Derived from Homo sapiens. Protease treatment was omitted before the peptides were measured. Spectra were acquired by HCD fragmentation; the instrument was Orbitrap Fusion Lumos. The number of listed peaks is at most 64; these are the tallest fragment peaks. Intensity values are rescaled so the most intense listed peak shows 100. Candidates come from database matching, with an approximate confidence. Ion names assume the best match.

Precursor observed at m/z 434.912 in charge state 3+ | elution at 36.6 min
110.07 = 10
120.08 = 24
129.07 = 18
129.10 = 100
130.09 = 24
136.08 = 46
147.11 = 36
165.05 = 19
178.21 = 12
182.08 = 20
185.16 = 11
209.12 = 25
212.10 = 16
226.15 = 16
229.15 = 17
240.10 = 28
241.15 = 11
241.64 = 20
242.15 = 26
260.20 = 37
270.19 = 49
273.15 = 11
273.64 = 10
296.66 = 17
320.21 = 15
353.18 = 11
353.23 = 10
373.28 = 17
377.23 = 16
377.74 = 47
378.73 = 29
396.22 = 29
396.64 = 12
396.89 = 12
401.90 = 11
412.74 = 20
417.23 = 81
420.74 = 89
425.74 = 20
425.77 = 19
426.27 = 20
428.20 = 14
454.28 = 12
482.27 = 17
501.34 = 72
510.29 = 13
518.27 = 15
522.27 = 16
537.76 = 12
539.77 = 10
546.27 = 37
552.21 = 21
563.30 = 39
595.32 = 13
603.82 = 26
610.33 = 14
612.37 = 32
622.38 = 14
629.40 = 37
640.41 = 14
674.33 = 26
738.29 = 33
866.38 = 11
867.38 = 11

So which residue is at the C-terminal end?
Lysine [K].

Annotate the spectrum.
147.11 [y1 +K]; 260.20 [y2 +L]; 373.28 [y3 +L]; 501.34 [y5 +GA]; 629.40 [y6 +Q]; 270.19 [b2 +RL]; 417.23 [b3 +M(ox)]; 209.12 [b3^2+]; 546.27 [b4 +E]; 273.64 [b4^2+]; 674.33 [b5 +Q]; 522.27 [b9^2+]; 129.10 [y1-18]; 130.09 [y1-17]; 612.37 [y6-17]; 353.23 [b3-64]; 482.27 [b4-64]; 610.33 [b5-64]; 518.27 [a4]; 242.15 [internal GAL]

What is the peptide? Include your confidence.
1. RLM(ox)EQQGALLK: secure, 99%

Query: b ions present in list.
b2, b3, b4, b5 and b9.

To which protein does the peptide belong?
Outer dense fiber protein 2 (ODF2, Q5BJF6), residues 285 to 295.

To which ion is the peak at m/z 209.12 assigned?
Identity of m/z 209.12: b3^2+ - the first 3 residues (RLM), charge 2+.